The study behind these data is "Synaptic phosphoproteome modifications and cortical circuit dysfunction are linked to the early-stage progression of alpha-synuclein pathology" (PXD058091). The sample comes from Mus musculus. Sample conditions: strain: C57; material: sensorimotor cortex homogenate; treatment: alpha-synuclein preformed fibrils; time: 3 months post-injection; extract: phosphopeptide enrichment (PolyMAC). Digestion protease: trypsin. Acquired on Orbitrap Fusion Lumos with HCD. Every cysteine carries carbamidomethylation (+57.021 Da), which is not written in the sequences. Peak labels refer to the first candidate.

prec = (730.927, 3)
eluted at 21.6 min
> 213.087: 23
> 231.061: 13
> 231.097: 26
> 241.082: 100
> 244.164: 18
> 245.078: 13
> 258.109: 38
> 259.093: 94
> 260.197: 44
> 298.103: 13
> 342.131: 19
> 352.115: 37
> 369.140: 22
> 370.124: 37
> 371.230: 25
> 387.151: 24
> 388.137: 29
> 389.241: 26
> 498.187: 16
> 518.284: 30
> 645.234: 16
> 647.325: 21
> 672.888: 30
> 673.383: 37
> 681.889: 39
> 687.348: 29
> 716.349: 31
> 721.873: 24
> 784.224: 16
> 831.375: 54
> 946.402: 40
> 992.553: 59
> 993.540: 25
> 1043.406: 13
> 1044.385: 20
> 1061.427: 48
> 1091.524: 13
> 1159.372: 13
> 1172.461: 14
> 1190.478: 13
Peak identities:
260.20 → y(2)
389.24 → y(3)
518.28 → y(4)
647.33 → y(5)
1044.39 → y(8)
258.11 → b(3)
387.15 → b(4)
645.23 → b(6)
371.23 → y(3)-H2O
716.35 → y(6)-H3PO4
831.38 → y(7)-H3PO4
946.40 → y(8)-H3PO4
1061.43 → y(9)-H3PO4
1190.48 → y(10)-H3PO4
369.14 → b(4)-H2O
498.19 → b(5)-H2O
370.12 → int(EEE-H2O)
388.14 → int(EEE)
Assignment: GAEEEEEEEDDDS[Phospho]EEEIK 0.99
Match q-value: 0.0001
Order not shown by the fragments: G1-E3, E7-D10, D11-S13, I17-K18